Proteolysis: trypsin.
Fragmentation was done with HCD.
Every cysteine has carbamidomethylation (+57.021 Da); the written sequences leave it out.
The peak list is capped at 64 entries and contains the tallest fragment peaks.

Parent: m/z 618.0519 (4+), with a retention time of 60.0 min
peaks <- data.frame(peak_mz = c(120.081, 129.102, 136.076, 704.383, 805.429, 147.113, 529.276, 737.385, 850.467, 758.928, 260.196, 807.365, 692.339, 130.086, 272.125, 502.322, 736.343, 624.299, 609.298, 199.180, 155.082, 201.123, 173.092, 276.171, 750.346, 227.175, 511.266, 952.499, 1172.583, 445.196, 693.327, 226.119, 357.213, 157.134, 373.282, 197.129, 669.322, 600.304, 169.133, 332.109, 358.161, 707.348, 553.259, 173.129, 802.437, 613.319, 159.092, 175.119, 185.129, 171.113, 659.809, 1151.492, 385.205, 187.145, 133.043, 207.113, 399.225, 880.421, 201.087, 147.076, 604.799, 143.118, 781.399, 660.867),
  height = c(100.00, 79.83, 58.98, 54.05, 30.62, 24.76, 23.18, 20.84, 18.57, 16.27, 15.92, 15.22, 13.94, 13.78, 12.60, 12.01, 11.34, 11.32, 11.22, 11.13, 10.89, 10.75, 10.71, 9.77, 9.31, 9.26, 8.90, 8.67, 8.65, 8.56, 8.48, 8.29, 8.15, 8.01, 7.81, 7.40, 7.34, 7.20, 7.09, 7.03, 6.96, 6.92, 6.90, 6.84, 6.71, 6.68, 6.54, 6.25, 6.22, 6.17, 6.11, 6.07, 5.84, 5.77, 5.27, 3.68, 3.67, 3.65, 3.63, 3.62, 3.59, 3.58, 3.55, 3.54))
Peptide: EAFKAYDTENKGYFTSDELLK
Confidence: 99%
Molecular formula: C112H165N25O38
Calculated mass: 2468.1747 Da
Share of listed intensity explained: 66%
Cleavages seen: 10 of 20
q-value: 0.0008
Observed mass: 2468.178 Da
Order not shown by the fragments: E1-A2, F3-Y6, D7-K11, G12-Y13, S16-D17
Interpreted peaks:
120.08  imm F
129.10  y1-H2O
130.09  y1-NH3
136.08  imm Y
147.11  y1
173.09  a2
187.15  y3++
199.18  internal LL-CO
201.09  b2
227.18  internal LL
260.20  y2
276.17  internal FK
332.11  internal SDE
358.16  internal DEL
373.28  y3
445.20  internal SDEL
502.32  y4
529.28  b5-H2O
692.34  b6-H2O
693.33  b6-NH3
704.38  y6
750.35  b13-H2O++
805.43  y7
807.37  b7-H2O
880.42  y15++
952.50  y8
1151.49  b10-H2O
1172.58  y10